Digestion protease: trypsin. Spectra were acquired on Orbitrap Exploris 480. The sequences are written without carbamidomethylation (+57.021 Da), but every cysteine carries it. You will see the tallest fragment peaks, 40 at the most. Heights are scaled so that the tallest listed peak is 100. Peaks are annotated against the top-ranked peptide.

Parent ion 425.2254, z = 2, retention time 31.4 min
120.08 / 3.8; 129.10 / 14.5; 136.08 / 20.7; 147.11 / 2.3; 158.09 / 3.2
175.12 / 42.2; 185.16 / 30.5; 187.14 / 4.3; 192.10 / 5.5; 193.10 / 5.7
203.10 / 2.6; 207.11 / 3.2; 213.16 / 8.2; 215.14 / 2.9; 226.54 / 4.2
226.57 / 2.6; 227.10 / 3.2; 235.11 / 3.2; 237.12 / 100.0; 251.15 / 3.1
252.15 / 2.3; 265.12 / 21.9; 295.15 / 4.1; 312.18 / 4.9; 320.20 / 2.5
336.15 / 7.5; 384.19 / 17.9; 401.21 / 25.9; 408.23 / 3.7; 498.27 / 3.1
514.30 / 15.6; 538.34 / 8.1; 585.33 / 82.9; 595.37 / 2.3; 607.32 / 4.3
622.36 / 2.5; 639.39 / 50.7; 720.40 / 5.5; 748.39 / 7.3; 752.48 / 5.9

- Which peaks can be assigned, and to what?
  m/z 175.12: y1
m/z 401.21: y3
m/z 514.30: y4
m/z 585.33: y5
m/z 748.39: y6
m/z 265.12: b2
m/z 336.15: b3
m/z 158.09: y1-NH3
m/z 384.19: y3-NH3
m/z 237.12: a2
m/z 207.11: YA-CO internal
m/z 227.10: PE internal
m/z 235.11: YA internal
m/z 136.08: imm. Y

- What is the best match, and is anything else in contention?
  1. TYALPER (confident, 99%)

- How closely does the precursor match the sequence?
  Theoretical m/z = 425.2269, thus error = -3.5 ppm.

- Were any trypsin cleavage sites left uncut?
  None were missed.

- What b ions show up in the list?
  b2 and b3.

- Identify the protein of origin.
  ABC-type sugar transport system, periplasmic component (Ferpe_0452, H9UAP9), residues 125 to 131 (other genes whose proteins hold it: 1).